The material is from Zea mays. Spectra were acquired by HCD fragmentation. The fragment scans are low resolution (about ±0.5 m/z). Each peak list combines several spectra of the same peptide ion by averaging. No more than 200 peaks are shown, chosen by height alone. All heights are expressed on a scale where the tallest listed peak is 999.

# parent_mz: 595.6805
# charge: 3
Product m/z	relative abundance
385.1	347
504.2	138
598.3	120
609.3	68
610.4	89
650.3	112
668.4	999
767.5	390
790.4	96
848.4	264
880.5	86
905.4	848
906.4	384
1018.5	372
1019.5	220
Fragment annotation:
385.1: y3+
668.4: y6+
767.5: y7+
880.5: y8+
790.4: b7+
905.4: b8+
1018.5: b9+
650.3: y6-H2O+
609.3: b6-H2O+
610.4: b6-NH3+
906.4: b8+ 13C
1019.5: b9+ 13C
Possible sequences:
  KQLTGVYDLVAVLTHK [90%]
Molecular formula: C82H137N21O23
Calculated mass: 1784.0196 Da
Bond coverage: 5 of 15
Residues the ladder does not order: K1-Y7, A11-L13, T14-K16